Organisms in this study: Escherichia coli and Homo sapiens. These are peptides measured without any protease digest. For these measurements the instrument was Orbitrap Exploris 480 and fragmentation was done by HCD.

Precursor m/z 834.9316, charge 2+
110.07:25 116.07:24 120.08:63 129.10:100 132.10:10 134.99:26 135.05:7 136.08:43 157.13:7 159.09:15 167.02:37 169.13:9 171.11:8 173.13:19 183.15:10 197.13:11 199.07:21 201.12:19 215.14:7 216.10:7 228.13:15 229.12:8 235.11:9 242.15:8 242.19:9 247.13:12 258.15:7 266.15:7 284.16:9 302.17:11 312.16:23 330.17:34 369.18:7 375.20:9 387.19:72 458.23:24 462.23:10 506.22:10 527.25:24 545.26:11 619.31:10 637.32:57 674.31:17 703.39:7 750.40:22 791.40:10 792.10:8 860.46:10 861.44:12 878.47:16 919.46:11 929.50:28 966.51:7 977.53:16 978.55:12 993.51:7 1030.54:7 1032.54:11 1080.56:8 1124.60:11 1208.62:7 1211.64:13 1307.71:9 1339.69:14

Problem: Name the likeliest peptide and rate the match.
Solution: [Acetyl]-SSLGASFVQIKFDDL, probability 99%

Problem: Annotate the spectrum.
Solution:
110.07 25 unassigned
116.07 24 unassigned
120.08 63 imm(F)
129.10 100 unassigned
132.10 10 y1
134.99 26 unassigned
135.05 7 unassigned
136.08 43 unassigned
157.13 7 unassigned
159.09 15 unassigned
167.02 37 unassigned
169.13 9 unassigned
171.11 8 int(LG)
173.13 19 int(SL-CO)
183.15 10 unassigned
197.13 11 unassigned
199.07 21 b2-H2O
201.12 19 int(SL)
215.14 7 unassigned
216.10 7 int(GAS)
228.13 15 int(VQ)
229.12 8 y2-H2O
235.11 9 int(SF)
242.15 8 int(QI)
242.19 9 int(IK)
247.13 12 y2
258.15 7 int(SLG)
266.15 7 unassigned
284.16 9 unassigned
302.17 11 a3
312.16 23 b3-H2O
330.17 34 b3
369.18 7 b4-H2O
375.20 9 int(FVQ)
387.19 72 b4
458.23 24 b5
462.23 10 int(SFVQ)
506.22 10 int(KFDD)
527.25 24 b6-H2O
545.26 11 b6
619.31 10 y5-H2O
637.32 57 y5
674.31 17 b7-H2O
703.39 7 unassigned
750.40 22 y6
791.40 10 b8
792.10 8 unassigned
860.46 10 y7-H2O
861.44 12 y7-NH3
878.47 16 y7
919.46 11 b9
929.50 28 unassigned
966.51 7 unassigned
977.53 16 y8
978.55 12 unassigned
993.51 7 unassigned
1030.54 7 unassigned
1032.54 11 b10
1080.56 8 unassigned
1124.60 11 y9
1208.62 7 unassigned
1211.64 13 y10
1307.71 9 b12
1339.69 14 y12

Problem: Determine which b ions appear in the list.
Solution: b3, b4, b5, b6, b8, b9, b10 and b12.

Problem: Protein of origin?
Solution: Mitogen-activated protein kinase kinase kinase 20 (MAP3K20, Q9NYL2, Homo sapiens), residues 2 to 16.

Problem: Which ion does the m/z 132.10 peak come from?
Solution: m/z 132.10, ion y1, the last residue (L), charge 1+.

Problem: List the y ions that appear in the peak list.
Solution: y1, y2, y5, y6, y7, y8, y9, y10 and y12.